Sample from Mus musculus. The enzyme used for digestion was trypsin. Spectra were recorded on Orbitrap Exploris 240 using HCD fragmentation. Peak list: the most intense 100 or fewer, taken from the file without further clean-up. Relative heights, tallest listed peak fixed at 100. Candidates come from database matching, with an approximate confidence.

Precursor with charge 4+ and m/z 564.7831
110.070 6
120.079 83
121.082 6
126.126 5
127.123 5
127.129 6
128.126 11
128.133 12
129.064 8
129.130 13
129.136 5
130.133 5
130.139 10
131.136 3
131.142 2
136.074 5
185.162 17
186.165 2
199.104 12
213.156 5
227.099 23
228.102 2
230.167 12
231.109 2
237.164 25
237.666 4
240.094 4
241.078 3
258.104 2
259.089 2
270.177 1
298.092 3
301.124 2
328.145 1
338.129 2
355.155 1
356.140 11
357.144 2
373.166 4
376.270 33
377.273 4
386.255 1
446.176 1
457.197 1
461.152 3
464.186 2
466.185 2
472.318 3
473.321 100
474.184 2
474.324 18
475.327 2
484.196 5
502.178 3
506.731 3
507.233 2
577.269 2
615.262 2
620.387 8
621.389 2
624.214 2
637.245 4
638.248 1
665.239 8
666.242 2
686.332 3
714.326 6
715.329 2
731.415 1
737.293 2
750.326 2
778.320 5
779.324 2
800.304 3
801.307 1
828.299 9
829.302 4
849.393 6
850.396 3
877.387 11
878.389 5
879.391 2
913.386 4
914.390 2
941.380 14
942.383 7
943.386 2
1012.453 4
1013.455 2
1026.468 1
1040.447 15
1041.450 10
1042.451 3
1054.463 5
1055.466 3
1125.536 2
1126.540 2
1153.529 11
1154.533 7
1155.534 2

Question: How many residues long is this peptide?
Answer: Length: 16 residues.

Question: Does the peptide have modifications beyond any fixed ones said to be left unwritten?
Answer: Yes. To report: carbamidomethylation on C5 and a TMT 6/10/11-plex tag on K16.

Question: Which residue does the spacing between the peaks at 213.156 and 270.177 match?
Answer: gap=57.021; residue=glycine (G); residue mass=57.021

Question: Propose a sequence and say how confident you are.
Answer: VLGFC(cam)HYYLPEEQFPK(tmt)
Probability correct: 0.99

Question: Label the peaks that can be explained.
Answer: 110.07 Imm-H | 120.08 Imm-F | 121.08 Imm-F+i | 126.13 tag reporter | 127.12 tag reporter | 127.13 tag reporter | 128.13 tag reporter | 128.13 tag reporter | 129.13 tag reporter | 129.14 tag reporter | 130.13 tag reporter | 130.14 tag reporter | 131.14 tag reporter | 131.14 tag reporter | 136.07 Imm-Y | 185.16 a2 | 186.17 a2+i | 199.10 int(PE-CO) | 213.16 b2 | 227.10 int(PE) | 228.10 int(PE)+i | 230.17 tag ion | 237.16 y2²⁺ | 237.67 y2²⁺+i | 240.09 int(EQ-H2O) | 241.08 int(EE-H2O) | 258.10 int(EQ) | 259.09 int(EE) | 270.18 b3 | 298.09 int(C(cam)H) | 301.12 int(HY) | 338.13 int(PEE-H2O) | 356.14 int(PEE) | 357.14 int(PEE)+i | 376.27 y1 | 377.27 y1+i | 461.15 int(C(cam)HY) | 464.19 int(HYY) | 473.32 y2 | 474.32 y2+i | 475.33 y2+2i | 484.20 int(PEEQ) | 502.18 int(GFC(cam)H) | 577.27 b9²⁺ | 620.39 y3 | 621.39 y3+i | 624.21 int(C(cam)HYY) | 686.33 a6 | 714.33 b6 | 715.33 b6+i | 731.42 y4-NH3 | 849.39 a7 | 850.40 a7+i | 877.39 b7 | 878.39 b7+i | 879.39 b7+2i | 1012.45 a8 | 1013.46 a8+i | 1040.45 b8 | 1041.45 b8+i | 1042.45 b8+2i | 1125.54 a9 | 1126.54 a9+i | 1153.53 b9 | 1154.53 b9+i | 1155.53 b9+2i

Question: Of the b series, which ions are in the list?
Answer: b2, b3, b6, b7, b8 and b9.

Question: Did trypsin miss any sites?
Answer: Missed cleavages: none.

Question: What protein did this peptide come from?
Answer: Sodium/potassium-transporting ATPase subunit alpha-3 (Atp1a3, Q6PIC6), residues 542 to 557.